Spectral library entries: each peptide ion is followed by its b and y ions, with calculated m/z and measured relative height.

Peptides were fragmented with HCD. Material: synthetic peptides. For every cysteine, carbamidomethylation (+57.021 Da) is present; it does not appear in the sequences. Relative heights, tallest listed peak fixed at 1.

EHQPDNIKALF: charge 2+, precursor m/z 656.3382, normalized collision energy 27
#1 m/z:166.086; y:0.360; label:y1
#2 m/z:267.109; y:1.000; label:b2
#3 m/z:279.170; y:0.108; label:y2
#4 m/z:395.167; y:0.872; label:b3
#5 m/z:478.302; y:0.215; label:y4
#6 m/z:481.738; y:0.062; label:b8++
#7 m/z:517.257; y:0.437; label:b9++
#8 m/z:573.799; y:0.458; label:b10++
#9 m/z:591.817; y:0.089; label:y10++
#10 m/z:721.290; y:0.064; label:b6
#11 m/z:834.374; y:0.288; label:b7
#12 m/z:917.509; y:0.860; label:y8
#13 m/z:962.469; y:0.113; label:b8
#14 m/z:1033.506; y:0.037; label:b9
#15 m/z:1045.568; y:0.149; label:y9

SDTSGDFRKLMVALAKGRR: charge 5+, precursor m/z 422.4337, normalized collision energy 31
#1 m/z:130.085; y:0.003; label:y3+++
#2 m/z:175.119; y:0.200; label:y1
#3 m/z:194.624; y:0.008; label:y3++
#4 m/z:203.066; y:0.251; label:b2
#5 m/z:257.836; y:0.011; label:y7+++
#6 m/z:258.672; y:0.043; label:y4++
#7 m/z:290.859; y:0.009; label:y8+++
#8 m/z:294.190; y:0.124; label:y5++
#9 m/z:304.114; y:0.018; label:b3
#10 m/z:331.220; y:0.004; label:y2
#11 m/z:334.539; y:0.009; label:y9+++
#12 m/z:350.732; y:0.208; label:y6++
#13 m/z:386.251; y:0.511; label:y7++
#14 m/z:388.242; y:0.074; label:y3
#15 m/z:414.932; y:0.009; label:y11+++
#16 m/z:435.785; y:0.337; label:y8++
#17 m/z:466.966; y:0.026; label:y12+++
#18 m/z:501.305; y:0.239; label:y9++
#19 m/z:515.989; y:0.825; label:y13+++
#20 m/z:554.331; y:0.103; label:y14+++
#21 m/z:557.848; y:0.050; label:y10++
#22 m/z:573.338; y:0.640; label:y15+++
#23 m/z:587.374; y:0.050; label:y5
#24 m/z:602.349; y:1.000; label:y16+++
#25 m/z:621.895; y:0.036; label:y11++
#26 m/z:636.032; y:0.014; label:y17+++
#27 m/z:700.458; y:0.014; label:y6
#28 m/z:771.495; y:0.016; label:y7

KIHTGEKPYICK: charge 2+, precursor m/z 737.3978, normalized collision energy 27
#1 m/z:147.113; y:0.026; label:y1
#2 m/z:242.186; y:0.033; label:b2
#3 m/z:307.143; y:0.420; label:y2
#4 m/z:379.245; y:0.156; label:b3
#5 m/z:420.228; y:0.094; label:y3
#6 m/z:480.293; y:0.065; label:b4
#7 m/z:584.330; y:0.072; label:b10++
#8 m/z:616.808; y:1.000; label:y10++
#9 m/z:664.345; y:0.286; label:b11++
#10 m/z:666.357; y:0.059; label:b6
#11 m/z:673.350; y:0.490; label:y11++
#12 m/z:680.344; y:0.256; label:y5
#13 m/z:794.452; y:0.145; label:b7
#14 m/z:808.439; y:0.062; label:y6
#15 m/z:937.481; y:0.034; label:y7
#16 m/z:994.503; y:0.229; label:y8
#17 m/z:1095.550; y:0.266; label:y9
#18 m/z:1167.652; y:0.228; label:b10
#19 m/z:1232.609; y:0.109; label:y10
#20 m/z:1327.683; y:0.035; label:b11
#21 m/z:1345.693; y:0.051; label:y11

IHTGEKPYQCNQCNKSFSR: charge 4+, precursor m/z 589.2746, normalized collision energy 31
#1 m/z:175.119; y:0.076; label:y1
#2 m/z:251.150; y:0.671; label:b2
#3 m/z:312.677; y:0.027; label:y5++
#4 m/z:352.198; y:0.062; label:b3
#5 m/z:409.219; y:0.052; label:y3
#6 m/z:449.714; y:0.025; label:y7++
#7 m/z:496.251; y:0.354; label:y4
#8 m/z:531.230; y:0.022; label:y12+++
#9 m/z:538.262; y:0.057; label:b5
#10 m/z:563.580; y:0.130; label:y13+++
#11 m/z:570.764; y:0.022; label:y9++
#12 m/z:577.584; y:0.031; label:b14+++
#13 m/z:606.279; y:0.074; label:y14+++
#14 m/z:607.785; y:0.023; label:b10++
#15 m/z:624.346; y:0.077; label:y5
#16 m/z:650.780; y:0.108; label:y10++
#17 m/z:668.300; y:0.155; label:y16+++
#18 m/z:701.983; y:1.000; label:y17+++
#19 m/z:714.809; y:0.113; label:y11++
#20 m/z:728.836; y:0.024; label:b12++
#21 m/z:738.389; y:0.110; label:y6
#22 m/z:747.669; y:0.041; label:y18+++
#23 m/z:796.341; y:0.098; label:y12++
#24 m/z:844.867; y:0.526; label:y13++
#25 m/z:898.420; y:0.097; label:y7
#26 m/z:908.914; y:0.041; label:y14++

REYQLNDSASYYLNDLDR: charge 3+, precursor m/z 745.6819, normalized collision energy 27
#1 m/z:175.119; y:0.111; label:y1
#2 m/z:286.151; y:0.022; label:b2
#3 m/z:289.140; y:0.026; label:b4++
#4 m/z:290.146; y:0.063; label:y2
#5 m/z:345.682; y:0.024; label:b5++
#6 m/z:373.196; y:0.009; label:y6++
#7 m/z:402.704; y:0.027; label:b6++
#8 m/z:403.230; y:0.093; label:y3
#9 m/z:449.214; y:0.041; label:b3
#10 m/z:454.727; y:0.057; label:y7++
#11 m/z:460.217; y:0.079; label:b7++
#12 m/z:503.733; y:0.109; label:b8++
#13 m/z:518.257; y:0.129; label:y4
#14 m/z:536.259; y:0.034; label:y8++
#15 m/z:539.252; y:0.041; label:b9++
#16 m/z:577.273; y:0.195; label:b4
#17 m/z:579.775; y:0.013; label:y9++
#18 m/z:582.768; y:0.065; label:b10++
#19 m/z:632.300; y:0.532; label:y5
#20 m/z:664.299; y:0.020; label:b11++
#21 m/z:690.357; y:0.178; label:b5
#22 m/z:745.384; y:1.000; label:y6
#23 m/z:804.400; y:0.082; label:b6
#24 m/z:908.447; y:0.553; label:y7
#25 m/z:919.427; y:0.126; label:b7
#26 m/z:1006.459; y:0.068; label:b8
#27 m/z:1071.510; y:0.172; label:y8
#28 m/z:1077.496; y:0.129; label:b9
#29 m/z:1158.543; y:0.197; label:y9
#30 m/z:1164.528; y:0.110; label:b10
#31 m/z:1229.580; y:0.045; label:y10
#32 m/z:1316.612; y:0.021; label:y11
#33 m/z:1327.591; y:0.137; label:b11
#34 m/z:1431.639; y:0.018; label:y12
#35 m/z:1490.655; y:0.035; label:b12

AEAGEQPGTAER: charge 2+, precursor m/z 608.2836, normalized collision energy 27
#1 m/z:175.119; y:0.027; label:y1
#2 m/z:201.087; y:0.283; label:b2
#3 m/z:272.124; y:0.108; label:b3
#4 m/z:304.162; y:0.024; label:y2
#5 m/z:315.664; y:0.018; label:y6++
#6 m/z:329.146; y:0.056; label:b4
#7 m/z:375.199; y:0.044; label:y3
#8 m/z:379.693; y:0.023; label:y7++
#9 m/z:444.215; y:0.010; label:y8++
#10 m/z:458.188; y:0.099; label:b5
#11 m/z:472.725; y:0.012; label:y9++
#12 m/z:476.246; y:0.015; label:y4
#13 m/z:508.244; y:0.192; label:y10++
#14 m/z:533.268; y:0.048; label:y5
#15 m/z:572.765; y:0.015; label:y11++
#16 m/z:586.247; y:0.146; label:b6
#17 m/z:630.321; y:1.000; label:y6
#18 m/z:683.299; y:0.009; label:b7
#19 m/z:758.379; y:0.234; label:y7
#20 m/z:841.369; y:0.011; label:b9
#21 m/z:887.422; y:0.065; label:y8
#22 m/z:912.406; y:0.004; label:b10
#23 m/z:944.443; y:0.194; label:y9
#24 m/z:1015.480; y:0.189; label:y10
#25 m/z:1041.448; y:0.004; label:b11

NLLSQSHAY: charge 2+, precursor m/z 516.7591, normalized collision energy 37
#1 m/z:182.081; y:1.000; label:y1
#2 m/z:228.134; y:0.552; label:b2
#3 m/z:253.118; y:0.093; label:y2
#4 m/z:341.218; y:0.258; label:b3
#5 m/z:390.177; y:0.596; label:y3
#6 m/z:403.196; y:0.200; label:y7++
#7 m/z:477.209; y:0.340; label:y4
#8 m/z:605.268; y:0.108; label:y5
#9 m/z:692.300; y:0.594; label:y6
#10 m/z:805.384; y:0.425; label:y7

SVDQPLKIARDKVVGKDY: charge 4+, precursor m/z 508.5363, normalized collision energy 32
#1 m/z:182.081; y:0.128; label:y1
#2 m/z:187.108; y:0.264; label:b2
#3 m/z:291.150; y:0.009; label:y5++
#4 m/z:297.108; y:0.113; label:y2
#5 m/z:302.135; y:0.027; label:b3
#6 m/z:340.684; y:0.004; label:y6++
#7 m/z:404.732; y:0.008; label:y7++
#8 m/z:425.203; y:0.026; label:y3
#9 m/z:430.193; y:0.012; label:b4
#10 m/z:464.605; y:0.014; label:y12+++
#11 m/z:482.225; y:0.091; label:y4
#12 m/z:502.300; y:0.014; label:y13+++
#13 m/z:517.307; y:0.065; label:b14+++
#14 m/z:527.246; y:0.004; label:b5
#15 m/z:534.651; y:0.517; label:y14+++
#16 m/z:540.296; y:0.008; label:y9++
#17 m/z:575.814; y:0.040; label:y10++
#18 m/z:577.337; y:0.068; label:y15+++
#19 m/z:579.012; y:0.009; label:b16+++
#20 m/z:581.293; y:0.078; label:y5
#21 m/z:615.679; y:1.000; label:y16+++
#22 m/z:617.355; y:0.009; label:b17+++
#23 m/z:632.356; y:0.100; label:y11++
#24 m/z:648.702; y:0.132; label:y17+++
#25 m/z:676.388; y:0.024; label:b12++
#26 m/z:696.404; y:0.125; label:y12++
#27 m/z:752.946; y:0.059; label:y13++
#28 m/z:775.457; y:0.058; label:b14++
#29 m/z:801.472; y:0.593; label:y14++
#30 m/z:808.456; y:0.019; label:y7
#31 m/z:865.502; y:0.005; label:y15++
#32 m/z:923.015; y:0.009; label:y16++
#33 m/z:1150.621; y:0.005; label:y10
#34 m/z:1263.706; y:0.007; label:y11

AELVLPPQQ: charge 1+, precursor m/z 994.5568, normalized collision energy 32
#1 m/z:201.087; y:0.028; label:b2
#2 m/z:275.135; y:0.018; label:y2
#3 m/z:314.171; y:0.115; label:b3
#4 m/z:372.188; y:0.133; label:y3
#5 m/z:413.239; y:0.061; label:b4
#6 m/z:469.241; y:1.000; label:y4
#7 m/z:526.324; y:0.008; label:b5
#8 m/z:582.325; y:0.041; label:y5
#9 m/z:623.376; y:0.008; label:b6

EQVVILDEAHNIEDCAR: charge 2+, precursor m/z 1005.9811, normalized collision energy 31
#1 m/z:175.119; y:0.124; label:y1
#2 m/z:246.156; y:0.034; label:y2
#3 m/z:258.108; y:0.884; label:b2
#4 m/z:357.177; y:1.000; label:b3
#5 m/z:406.187; y:0.495; label:y3
#6 m/z:456.245; y:0.559; label:b4
#7 m/z:507.725; y:0.045; label:y8++
#8 m/z:521.214; y:0.195; label:y4
#9 m/z:569.329; y:0.239; label:b5
#10 m/z:607.765; y:0.050; label:y10++
#11 m/z:650.256; y:0.199; label:y5
#12 m/z:665.278; y:0.099; label:y11++
#13 m/z:682.413; y:0.034; label:b6
#14 m/z:721.820; y:0.163; label:y12++
#15 m/z:763.340; y:0.186; label:y6
#16 m/z:778.362; y:0.268; label:y13++
#17 m/z:797.440; y:0.036; label:b7
#18 m/z:827.896; y:0.244; label:y14++
#19 m/z:877.383; y:0.539; label:y7
#20 m/z:926.483; y:0.028; label:b8
#21 m/z:1014.442; y:0.545; label:y8
#22 m/z:1085.479; y:0.420; label:y9
#23 m/z:1134.579; y:0.056; label:b10
#24 m/z:1214.522; y:0.460; label:y10
#25 m/z:1248.622; y:0.061; label:b11
#26 m/z:1329.549; y:0.689; label:y11
#27 m/z:1361.706; y:0.030; label:b12
#28 m/z:1442.633; y:0.835; label:y12
#29 m/z:1555.717; y:0.555; label:y13
#30 m/z:1605.776; y:0.029; label:b14
#31 m/z:1654.785; y:0.216; label:y14
#32 m/z:1753.854; y:0.049; label:y15

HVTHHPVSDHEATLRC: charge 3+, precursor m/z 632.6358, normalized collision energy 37
#1 m/z:179.048; y:1.000; label:y1
#2 m/z:237.135; y:0.537; label:b2
#3 m/z:335.150; y:0.149; label:y2
#4 m/z:338.182; y:0.278; label:b3
#5 m/z:443.714; y:0.229; label:y7++
#6 m/z:475.241; y:0.215; label:b4
#7 m/z:549.281; y:0.146; label:y4
#8 m/z:612.300; y:0.269; label:b5
#9 m/z:620.318; y:0.497; label:y5
#10 m/z:642.804; y:0.398; label:y11++
#11 m/z:749.361; y:0.504; label:y6
#12 m/z:886.420; y:0.488; label:y7
#13 m/z:1010.480; y:0.169; label:b9
#14 m/z:1088.479; y:0.376; label:y9
#15 m/z:1284.600; y:0.649; label:y11

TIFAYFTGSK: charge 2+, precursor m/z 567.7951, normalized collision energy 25
#1 m/z:147.113; y:0.004; label:y1
#2 m/z:215.139; y:0.417; label:b2
#3 m/z:234.145; y:0.005; label:y2
#4 m/z:291.166; y:0.020; label:y3
#5 m/z:351.676; y:0.006; label:y6++
#6 m/z:362.207; y:0.063; label:b3
#7 m/z:392.214; y:0.029; label:y4
#8 m/z:433.245; y:0.025; label:b4
#9 m/z:460.729; y:0.110; label:y8++
#10 m/z:517.271; y:0.009; label:y9++
#11 m/z:539.282; y:0.058; label:y5
#12 m/z:596.308; y:0.002; label:b5
#13 m/z:702.346; y:0.169; label:y6
#14 m/z:743.376; y:0.001; label:b6
#15 m/z:773.383; y:0.188; label:y7
#16 m/z:844.424; y:0.001; label:b7
#17 m/z:920.451; y:1.000; label:y8
#18 m/z:1033.535; y:0.006; label:y9